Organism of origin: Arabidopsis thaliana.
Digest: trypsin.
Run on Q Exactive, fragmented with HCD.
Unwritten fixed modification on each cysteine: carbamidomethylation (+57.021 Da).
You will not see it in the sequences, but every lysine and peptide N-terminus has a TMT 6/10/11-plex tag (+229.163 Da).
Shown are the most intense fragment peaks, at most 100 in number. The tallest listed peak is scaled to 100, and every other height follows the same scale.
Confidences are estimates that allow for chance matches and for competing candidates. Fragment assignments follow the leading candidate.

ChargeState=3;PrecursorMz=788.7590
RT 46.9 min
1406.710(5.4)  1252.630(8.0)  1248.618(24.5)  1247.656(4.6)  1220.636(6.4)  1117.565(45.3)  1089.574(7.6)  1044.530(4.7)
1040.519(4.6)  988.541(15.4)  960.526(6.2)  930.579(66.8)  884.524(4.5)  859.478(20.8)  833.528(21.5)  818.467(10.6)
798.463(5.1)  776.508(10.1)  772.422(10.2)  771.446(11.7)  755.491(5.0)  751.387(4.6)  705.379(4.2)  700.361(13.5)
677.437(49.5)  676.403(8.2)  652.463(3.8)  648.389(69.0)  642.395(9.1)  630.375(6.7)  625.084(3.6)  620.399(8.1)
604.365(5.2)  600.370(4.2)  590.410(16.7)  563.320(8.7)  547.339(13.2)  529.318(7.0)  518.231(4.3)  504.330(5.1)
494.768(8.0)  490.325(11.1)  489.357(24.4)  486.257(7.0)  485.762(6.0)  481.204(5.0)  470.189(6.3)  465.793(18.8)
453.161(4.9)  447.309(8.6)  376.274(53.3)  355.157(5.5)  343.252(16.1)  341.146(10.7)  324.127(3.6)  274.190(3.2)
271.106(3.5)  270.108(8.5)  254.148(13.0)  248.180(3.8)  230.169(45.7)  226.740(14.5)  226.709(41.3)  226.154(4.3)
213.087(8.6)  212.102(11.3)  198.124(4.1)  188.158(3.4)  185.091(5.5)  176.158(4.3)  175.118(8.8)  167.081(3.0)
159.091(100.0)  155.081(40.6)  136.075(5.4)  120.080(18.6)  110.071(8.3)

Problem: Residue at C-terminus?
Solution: K = lysine.

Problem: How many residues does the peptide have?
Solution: Peptide length = 17 residues.

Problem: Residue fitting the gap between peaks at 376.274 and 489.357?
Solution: A difference of 113.083 is observed; it matches leucine or isoleucine (L/I), residue mass 113.084.

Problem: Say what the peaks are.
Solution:
m/z 120.080: F immonium
m/z 155.081: int. PG
m/z 159.091: W immonium
m/z 212.102: int. PN
m/z 230.169: cleaved tag
m/z 254.148: int. PGV
m/z 341.146: int. PNE
m/z 343.252: b1
m/z 376.274: y1
m/z 465.793: y7^2+
m/z 470.189: int. PNEE
m/z 489.357: y2
m/z 490.325: b2
m/z 547.339: b3
m/z 590.410: y3
m/z 620.399: a4
m/z 630.375: b4-H2O
m/z 648.389: b4
m/z 677.437: y4
m/z 776.508: y5
m/z 833.528: y6
m/z 859.478: b6
m/z 930.579: y7
m/z 960.526: a7
m/z 988.541: b7
m/z 1089.574: a8
m/z 1117.565: b8
m/z 1248.618: b9

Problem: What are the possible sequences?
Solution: LFGTPNEEMWPGVSTLK, 0.99

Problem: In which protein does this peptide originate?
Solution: Cyclin-dependent kinase B2-1 (CDKB2-1, Q8LF80), residues 237 to 253 (other genes whose proteins hold it: 1).

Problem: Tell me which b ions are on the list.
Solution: b1, b2, b3, b4, b6, b7, b8 and b9.

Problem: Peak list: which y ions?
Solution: y1, y2, y3, y4, y5, y6 and y7.